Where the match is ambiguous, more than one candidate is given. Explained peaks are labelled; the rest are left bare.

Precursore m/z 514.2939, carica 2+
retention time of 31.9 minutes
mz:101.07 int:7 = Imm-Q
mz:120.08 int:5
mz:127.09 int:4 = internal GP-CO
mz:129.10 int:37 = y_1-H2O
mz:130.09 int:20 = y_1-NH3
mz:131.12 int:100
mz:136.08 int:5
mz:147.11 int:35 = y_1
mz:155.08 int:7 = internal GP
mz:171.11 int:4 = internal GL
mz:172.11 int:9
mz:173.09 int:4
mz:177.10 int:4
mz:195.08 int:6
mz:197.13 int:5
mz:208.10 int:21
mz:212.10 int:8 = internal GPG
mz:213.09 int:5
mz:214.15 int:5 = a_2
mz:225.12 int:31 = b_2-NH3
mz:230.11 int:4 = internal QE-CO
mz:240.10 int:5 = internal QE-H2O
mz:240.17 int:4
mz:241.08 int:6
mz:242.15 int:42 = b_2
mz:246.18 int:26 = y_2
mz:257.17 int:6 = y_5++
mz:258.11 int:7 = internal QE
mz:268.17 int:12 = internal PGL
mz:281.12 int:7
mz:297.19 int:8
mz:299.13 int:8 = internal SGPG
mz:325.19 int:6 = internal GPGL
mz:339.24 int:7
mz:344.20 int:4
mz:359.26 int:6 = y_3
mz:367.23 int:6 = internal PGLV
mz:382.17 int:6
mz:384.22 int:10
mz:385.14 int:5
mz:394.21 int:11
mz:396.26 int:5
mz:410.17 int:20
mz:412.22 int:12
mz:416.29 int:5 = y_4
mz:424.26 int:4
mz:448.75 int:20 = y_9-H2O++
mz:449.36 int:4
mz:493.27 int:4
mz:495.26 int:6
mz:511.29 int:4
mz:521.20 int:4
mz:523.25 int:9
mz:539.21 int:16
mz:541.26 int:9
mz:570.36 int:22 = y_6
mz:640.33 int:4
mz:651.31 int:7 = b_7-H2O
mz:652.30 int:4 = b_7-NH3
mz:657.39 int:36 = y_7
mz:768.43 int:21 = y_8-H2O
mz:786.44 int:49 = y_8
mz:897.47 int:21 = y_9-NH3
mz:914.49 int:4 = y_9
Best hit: LQESGPGLVK 0.99
Chemical formula: C45H78N12O15; Matched intensity: 59%; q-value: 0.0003; Neutral mass: 1026.573 Da

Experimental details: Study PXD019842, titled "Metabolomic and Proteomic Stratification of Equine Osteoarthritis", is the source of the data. Species sampled: Equus caballus. Sample conditions: material: synovial fluid; extract: ProteoMiner depleted. Protease: trypsin. The mass spectrometer used for acquisition was Q Exactive.